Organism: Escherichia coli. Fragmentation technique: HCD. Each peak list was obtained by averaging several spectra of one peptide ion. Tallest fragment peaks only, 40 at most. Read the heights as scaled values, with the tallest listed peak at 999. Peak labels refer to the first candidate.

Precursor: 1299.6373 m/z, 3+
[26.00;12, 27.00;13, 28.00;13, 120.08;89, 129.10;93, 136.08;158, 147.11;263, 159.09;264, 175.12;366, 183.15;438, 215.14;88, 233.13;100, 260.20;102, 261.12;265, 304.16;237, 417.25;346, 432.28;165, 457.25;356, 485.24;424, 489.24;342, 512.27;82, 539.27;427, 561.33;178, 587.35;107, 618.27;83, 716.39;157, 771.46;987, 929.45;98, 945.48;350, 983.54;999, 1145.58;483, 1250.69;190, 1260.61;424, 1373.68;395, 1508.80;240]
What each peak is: y1 +K = 147.11; y2 +I = 260.20; y4 +TA = 432.28; y5 +E = 561.33; y7 +PI = 771.46; y9 +PD = 983.54; y12 +GPL = 1250.69; y15 +GNS = 1508.80; y24++ = 1260.61; b2 +LT = 215.14; b8 = 945.48; y1-H2O = 129.10; b4-H2O = 457.25; int. PY-CO = 233.13; int. PY = 261.12; int. PYLD = 489.24; int. PIETA = 512.27; int. PYLDE = 618.27; F immonium = 120.08; Y immonium = 136.08
Call: LTPYLDELGFN[+0.9840]LVGYGC[+57.0215]TTC[+57.0215]IGNSGPLPDPIETAIK (confidence 90%)
PTMs: deamidation on N11, carbamidomethylation on C17 and carbamidomethylation on C20 | Elemental formula: C174H270N40O57S2 | Intensity explained: 59% | Cleavages seen: 11 of 35 | Protein match: Aconitate hydratase A (acnA, P25516) | Organism: Escherichia coli | Stretches of unproven order: L1-T2, P3-L8, G9-L12, V13-I21, G22-S24, G25-L27, P28-D29, P30-I31, T33-A34